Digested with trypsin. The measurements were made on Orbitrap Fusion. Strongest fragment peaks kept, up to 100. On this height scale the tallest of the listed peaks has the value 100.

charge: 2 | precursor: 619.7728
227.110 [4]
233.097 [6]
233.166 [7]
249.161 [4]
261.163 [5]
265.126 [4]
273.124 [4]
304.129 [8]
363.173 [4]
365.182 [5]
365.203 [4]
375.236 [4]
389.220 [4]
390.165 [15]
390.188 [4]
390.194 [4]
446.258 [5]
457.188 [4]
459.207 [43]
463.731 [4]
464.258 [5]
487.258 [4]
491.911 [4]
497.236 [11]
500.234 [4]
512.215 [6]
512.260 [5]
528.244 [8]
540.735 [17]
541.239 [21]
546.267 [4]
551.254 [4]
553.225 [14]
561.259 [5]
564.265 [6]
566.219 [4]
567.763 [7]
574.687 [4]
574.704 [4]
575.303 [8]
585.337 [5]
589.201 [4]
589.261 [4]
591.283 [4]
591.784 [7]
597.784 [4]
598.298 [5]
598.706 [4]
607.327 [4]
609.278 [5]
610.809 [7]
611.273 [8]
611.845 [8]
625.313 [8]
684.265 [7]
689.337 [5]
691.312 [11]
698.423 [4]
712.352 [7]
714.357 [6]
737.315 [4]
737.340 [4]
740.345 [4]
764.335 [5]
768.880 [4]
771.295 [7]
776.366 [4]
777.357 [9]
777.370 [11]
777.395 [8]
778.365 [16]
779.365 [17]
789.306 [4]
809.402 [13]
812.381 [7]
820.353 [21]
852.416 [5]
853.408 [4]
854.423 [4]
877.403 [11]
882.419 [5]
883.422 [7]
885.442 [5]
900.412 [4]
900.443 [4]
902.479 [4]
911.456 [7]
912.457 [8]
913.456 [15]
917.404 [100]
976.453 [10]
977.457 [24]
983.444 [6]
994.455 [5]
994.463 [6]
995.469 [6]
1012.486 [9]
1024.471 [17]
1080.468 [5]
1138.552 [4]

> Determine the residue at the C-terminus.
Residue: lysine (K).

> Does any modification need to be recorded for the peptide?
Modifications to report: none.

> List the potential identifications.
ASYPEYYMSK
ID confidence: confident

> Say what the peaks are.
304.129 (b3-H2O), 365.182 (y3), 390.165 (internal YPE), 459.207 (y7(2+)), 528.244 (y4), 540.735 (y8(2+)), 541.239 (y8(2+) 13C), 553.225 (internal YPEY), 684.265 (internal PEYYM), 691.312 (y5), 771.295 (internal PEYYMS), 820.353 (y6), 917.404 (y7), 1080.468 (y8)